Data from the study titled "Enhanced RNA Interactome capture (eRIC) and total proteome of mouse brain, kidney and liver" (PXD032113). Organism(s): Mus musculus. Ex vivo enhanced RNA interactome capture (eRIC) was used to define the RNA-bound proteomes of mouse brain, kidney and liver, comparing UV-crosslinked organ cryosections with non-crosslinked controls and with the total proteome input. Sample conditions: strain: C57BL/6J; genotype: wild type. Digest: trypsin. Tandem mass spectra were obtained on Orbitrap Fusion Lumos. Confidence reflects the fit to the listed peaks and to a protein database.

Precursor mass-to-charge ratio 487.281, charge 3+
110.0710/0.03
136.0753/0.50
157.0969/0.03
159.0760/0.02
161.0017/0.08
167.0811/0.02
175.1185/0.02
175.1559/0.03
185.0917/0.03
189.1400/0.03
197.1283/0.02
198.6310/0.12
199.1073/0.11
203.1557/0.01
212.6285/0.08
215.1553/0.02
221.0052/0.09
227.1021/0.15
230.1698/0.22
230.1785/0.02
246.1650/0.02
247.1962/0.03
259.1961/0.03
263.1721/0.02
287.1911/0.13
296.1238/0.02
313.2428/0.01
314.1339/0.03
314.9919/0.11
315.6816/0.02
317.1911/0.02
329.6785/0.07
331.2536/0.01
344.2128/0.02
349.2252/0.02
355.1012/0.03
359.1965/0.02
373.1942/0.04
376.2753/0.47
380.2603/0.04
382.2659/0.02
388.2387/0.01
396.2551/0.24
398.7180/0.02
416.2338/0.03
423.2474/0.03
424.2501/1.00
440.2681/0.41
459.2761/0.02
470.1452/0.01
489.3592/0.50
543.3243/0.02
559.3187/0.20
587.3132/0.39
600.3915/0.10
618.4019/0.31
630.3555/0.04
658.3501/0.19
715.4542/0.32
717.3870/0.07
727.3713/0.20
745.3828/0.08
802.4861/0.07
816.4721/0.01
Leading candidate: [TMT6plex]-GHYASPEIK[TMT6plex] (firm)
Modifications: a TMT 6/10/11-plex tag on the N-terminus and a TMT 6/10/11-plex tag on K9 | Molecular formula: C61[13C]8H108N14[15N]2O18 | Calculated mass: 1458.8237 Da | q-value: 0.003 | Source protein: Spectrin alpha chain, non-erythrocytic 1 (Sptan1, P16546) | Cleavage: one end was not made by the enzyme | Stretches of unproven order: none
Interpreted peaks: 110.07: immonium H; 136.08: immonium Y; 157.10: internal SP-CO; 159.08: internal AS; 167.08: internal SP-H2O; 185.09: internal SP; 199.11: internal PE-CO; 212.63: b2²⁺; 227.10: internal PE; 230.17: cleaved tag; 259.20: a1; 287.19: b1; 296.12: internal SPE-H2O; 314.13: internal SPE; 329.68: b4²⁺; 349.23: y4-H2O²⁺; 373.19: b5²⁺; 376.28: y1; 396.26: a2; 424.25: b2; 489.36: y2; 559.32: a3; 587.31: b3; 600.39: y3-H2O; 618.40: y3; 630.36: a4; 658.35: b4; 715.45: y4; 717.39: a5; 727.37: b5-H2O; 745.38: b5; 802.49: y5